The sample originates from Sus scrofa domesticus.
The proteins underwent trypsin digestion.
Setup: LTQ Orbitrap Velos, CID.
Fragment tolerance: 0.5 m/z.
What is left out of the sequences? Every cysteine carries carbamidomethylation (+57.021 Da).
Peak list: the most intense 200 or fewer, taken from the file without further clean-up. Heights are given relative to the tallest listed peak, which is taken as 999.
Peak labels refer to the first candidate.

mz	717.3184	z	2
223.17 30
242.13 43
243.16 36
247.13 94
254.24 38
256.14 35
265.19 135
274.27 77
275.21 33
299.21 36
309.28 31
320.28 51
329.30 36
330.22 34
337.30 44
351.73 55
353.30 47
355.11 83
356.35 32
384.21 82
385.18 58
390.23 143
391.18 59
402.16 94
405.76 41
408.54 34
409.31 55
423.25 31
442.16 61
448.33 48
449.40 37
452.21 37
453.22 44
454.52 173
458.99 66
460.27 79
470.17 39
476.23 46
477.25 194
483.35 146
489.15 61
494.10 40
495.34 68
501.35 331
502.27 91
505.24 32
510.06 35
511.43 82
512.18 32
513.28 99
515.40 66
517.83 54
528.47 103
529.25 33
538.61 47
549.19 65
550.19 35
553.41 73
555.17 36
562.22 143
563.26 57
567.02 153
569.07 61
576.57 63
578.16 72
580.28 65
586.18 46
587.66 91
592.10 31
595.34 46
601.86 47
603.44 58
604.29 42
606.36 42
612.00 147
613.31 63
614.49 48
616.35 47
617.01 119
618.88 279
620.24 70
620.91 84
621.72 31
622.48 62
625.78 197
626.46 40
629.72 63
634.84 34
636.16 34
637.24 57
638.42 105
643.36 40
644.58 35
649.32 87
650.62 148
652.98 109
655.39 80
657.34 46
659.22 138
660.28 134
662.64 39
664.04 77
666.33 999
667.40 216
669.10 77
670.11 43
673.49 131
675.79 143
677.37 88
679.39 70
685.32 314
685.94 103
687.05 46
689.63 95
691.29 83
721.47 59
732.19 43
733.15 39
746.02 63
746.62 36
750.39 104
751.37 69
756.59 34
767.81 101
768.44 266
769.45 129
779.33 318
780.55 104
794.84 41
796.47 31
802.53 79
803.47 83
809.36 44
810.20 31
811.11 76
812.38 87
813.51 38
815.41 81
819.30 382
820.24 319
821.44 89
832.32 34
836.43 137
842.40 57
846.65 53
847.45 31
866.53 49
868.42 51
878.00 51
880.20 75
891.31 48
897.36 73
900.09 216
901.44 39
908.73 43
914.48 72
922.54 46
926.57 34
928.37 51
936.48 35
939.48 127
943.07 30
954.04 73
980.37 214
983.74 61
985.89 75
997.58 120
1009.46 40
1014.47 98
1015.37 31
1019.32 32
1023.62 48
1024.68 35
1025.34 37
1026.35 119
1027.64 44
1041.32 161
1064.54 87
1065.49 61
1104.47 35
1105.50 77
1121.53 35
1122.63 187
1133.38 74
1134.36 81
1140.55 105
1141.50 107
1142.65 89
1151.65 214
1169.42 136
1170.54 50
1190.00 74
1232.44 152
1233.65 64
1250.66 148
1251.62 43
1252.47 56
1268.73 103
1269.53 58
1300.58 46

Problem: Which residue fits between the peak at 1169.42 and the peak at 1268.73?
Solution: The gap amounts to 99.31; the matching residue is valine (V) at residue mass 99.07.

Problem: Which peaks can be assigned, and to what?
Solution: 409.31 [y_4]; 666.33 [y_6 +KE]; 779.33 [y_7 +I]; 939.48 [y_8 +C]; 1026.35 [y_9 +S]; 1141.50 [y_10 +D]; 652.98 [y_11 2+ +Y]; 768.44 [b_6]; 1025.34 [b_8 +KE]; 1169.42 [b_10 +GS]; 1268.73 [b_11 +V]; 247.13 [y_2-H2O]; 649.32 [y_6-NH3]; 477.25 [b_4-H2O]; 637.24 [b_5-H2O]; 265.19 [y_2 or a_2]; 390.23 [b_3-H2O or y_7 2+]; 667.40 [y_6 13C]; 769.45 [b_6 13C]; 1142.65 [y_10 13C]; 1170.54 [b_10 13C]; 1269.53 [b_11 13C]

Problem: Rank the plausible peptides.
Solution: EYDSCIKEGSVF (firm)

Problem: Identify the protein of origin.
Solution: Seminal plasma protein pB1 (P80964), residues 99 to 110; number of other genes with the same peptide: 1.

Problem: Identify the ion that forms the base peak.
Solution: m/z 666.33 = y_6; the last 6 residues (KEGSVF), charge 1+.